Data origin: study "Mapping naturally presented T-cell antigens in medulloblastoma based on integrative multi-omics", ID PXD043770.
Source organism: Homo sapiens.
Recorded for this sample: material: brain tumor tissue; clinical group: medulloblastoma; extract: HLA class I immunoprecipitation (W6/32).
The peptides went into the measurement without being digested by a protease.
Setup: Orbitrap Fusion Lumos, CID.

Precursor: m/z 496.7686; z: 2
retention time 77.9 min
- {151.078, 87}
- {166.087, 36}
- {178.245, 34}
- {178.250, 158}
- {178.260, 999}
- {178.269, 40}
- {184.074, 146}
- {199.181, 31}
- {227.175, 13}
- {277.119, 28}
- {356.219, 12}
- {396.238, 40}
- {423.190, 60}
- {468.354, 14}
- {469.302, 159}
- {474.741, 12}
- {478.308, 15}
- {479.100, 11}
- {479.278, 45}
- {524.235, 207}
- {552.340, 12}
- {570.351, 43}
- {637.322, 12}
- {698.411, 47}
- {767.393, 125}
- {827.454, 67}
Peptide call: LELLTQEF [99%]
Modifications: none
Elemental formula: C46H73N9O15
Mass error: +0.0 ppm
Intensity explained: 28%
Bonds covered: 5 of 7
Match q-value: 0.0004
Protein match: Alanine--tRNA ligase, cytoplasmic (AARS1, P49588)
Protein positions: 119-126
Taxon: Homo sapiens
Residues the ladder does not order: L1-L3
Fragment ions:
166.087,y1+
277.119,y2-H2O+
356.219,b3+
423.190,y3+
469.302,b4+
524.235,y4+
552.340,b5-H2O+
570.351,b5+
637.322,y5+
698.411,b6+
827.454,b7+